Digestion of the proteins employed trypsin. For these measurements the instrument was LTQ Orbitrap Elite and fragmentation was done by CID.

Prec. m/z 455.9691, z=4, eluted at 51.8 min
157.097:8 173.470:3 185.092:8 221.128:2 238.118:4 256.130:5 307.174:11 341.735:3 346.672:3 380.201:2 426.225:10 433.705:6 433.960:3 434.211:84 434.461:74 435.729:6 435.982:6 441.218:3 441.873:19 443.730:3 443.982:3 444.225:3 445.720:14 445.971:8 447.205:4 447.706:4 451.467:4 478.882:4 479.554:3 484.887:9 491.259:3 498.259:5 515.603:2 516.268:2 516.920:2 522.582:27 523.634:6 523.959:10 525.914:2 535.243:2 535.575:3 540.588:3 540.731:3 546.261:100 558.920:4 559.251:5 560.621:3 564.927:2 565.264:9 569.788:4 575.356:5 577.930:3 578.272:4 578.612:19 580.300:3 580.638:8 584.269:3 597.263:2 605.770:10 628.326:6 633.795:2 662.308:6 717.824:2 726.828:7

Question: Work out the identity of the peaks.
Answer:
  491.259 y4
  628.326 y5
  565.264 y9²⁺
  633.795 y10²⁺
  662.308 y11²⁺
  441.873 y11³⁺
  726.828 y12²⁺
  484.887 y12³⁺
  522.582 y13³⁺
  546.261 y14³⁺
  578.612 y15³⁺
  434.211 y15⁴⁺
  185.092 b2
  256.130 b3
  498.259 b5
  346.672 b7²⁺
  540.731 b10²⁺
  535.243 b14³⁺
  558.920 b15³⁺
  717.824 y12-H2O²⁺
  238.118 b3-H2O
  157.097 a2
  451.467 prec-H2O⁴⁺
  434.461 y15⁴⁺ M+1
  535.575 b14³⁺ M+1
  559.251 b15³⁺ M+1

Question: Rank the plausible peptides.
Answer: SPAIEGHC(+57.02)NNIHC(+57.02)LAK
Estimated probability: 99%
Also possible: none